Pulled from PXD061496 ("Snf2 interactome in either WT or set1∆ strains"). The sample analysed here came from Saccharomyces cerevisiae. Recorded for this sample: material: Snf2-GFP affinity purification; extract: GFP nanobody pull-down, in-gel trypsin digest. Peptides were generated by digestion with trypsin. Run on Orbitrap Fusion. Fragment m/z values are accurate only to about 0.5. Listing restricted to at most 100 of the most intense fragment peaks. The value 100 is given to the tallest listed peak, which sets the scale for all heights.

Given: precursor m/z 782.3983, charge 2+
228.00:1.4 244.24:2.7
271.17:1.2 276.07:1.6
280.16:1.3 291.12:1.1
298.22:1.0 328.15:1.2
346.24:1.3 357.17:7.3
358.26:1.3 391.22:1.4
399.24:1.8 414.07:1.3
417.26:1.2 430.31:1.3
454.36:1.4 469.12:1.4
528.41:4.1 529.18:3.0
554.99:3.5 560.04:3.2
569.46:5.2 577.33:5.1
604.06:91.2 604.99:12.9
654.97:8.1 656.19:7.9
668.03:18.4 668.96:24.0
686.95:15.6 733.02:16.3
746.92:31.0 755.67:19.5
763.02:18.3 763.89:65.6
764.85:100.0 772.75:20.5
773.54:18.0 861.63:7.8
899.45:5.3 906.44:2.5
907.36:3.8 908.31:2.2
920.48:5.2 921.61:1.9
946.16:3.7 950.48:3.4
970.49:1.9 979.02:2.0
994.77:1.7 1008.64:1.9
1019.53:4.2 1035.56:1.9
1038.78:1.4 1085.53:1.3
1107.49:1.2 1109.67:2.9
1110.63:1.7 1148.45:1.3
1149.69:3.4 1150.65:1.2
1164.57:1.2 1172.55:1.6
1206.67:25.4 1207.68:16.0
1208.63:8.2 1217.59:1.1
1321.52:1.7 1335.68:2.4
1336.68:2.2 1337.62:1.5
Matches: unidentified
Precursor neutral mass: 1562.782 Da